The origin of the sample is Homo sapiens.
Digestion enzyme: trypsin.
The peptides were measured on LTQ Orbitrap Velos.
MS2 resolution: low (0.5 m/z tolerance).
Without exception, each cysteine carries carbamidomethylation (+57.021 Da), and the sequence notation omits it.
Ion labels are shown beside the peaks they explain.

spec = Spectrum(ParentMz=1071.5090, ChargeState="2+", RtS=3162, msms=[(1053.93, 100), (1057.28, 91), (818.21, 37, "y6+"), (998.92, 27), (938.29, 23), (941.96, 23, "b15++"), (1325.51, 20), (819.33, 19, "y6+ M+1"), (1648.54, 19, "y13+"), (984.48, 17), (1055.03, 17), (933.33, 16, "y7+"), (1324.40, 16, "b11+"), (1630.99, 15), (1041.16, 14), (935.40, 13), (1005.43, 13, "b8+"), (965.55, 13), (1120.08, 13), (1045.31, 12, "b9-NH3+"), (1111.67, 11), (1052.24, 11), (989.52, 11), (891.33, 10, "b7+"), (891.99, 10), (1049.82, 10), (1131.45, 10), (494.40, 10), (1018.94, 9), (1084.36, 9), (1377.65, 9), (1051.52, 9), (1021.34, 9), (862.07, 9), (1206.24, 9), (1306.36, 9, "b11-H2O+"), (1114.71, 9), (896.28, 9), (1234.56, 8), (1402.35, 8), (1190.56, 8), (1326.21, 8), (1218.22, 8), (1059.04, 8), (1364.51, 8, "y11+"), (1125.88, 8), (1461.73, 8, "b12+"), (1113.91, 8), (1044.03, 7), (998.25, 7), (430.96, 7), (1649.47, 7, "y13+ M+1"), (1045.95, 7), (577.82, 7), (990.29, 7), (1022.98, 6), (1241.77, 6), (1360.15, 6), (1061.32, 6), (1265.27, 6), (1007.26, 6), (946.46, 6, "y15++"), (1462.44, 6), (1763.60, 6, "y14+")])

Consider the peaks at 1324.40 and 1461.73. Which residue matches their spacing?
gap=137.33; residue=histidine (H); residue mass=137.06

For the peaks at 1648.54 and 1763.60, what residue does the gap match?
That is a gap of 115.06, so it matches aspartate (D) (residue mass 115.03).

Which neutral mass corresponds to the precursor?
A neutral mass of 2141.003 Da follows from (m/z − 1.00728) × 2.

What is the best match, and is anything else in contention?
HLQDFHLNGFDHNFCLK
Match confidence: 99%
Alternatives: none in contention

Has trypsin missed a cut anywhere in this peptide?
No missed cleavages.

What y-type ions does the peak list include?
y6, y7, y11, y13, y14 and y15.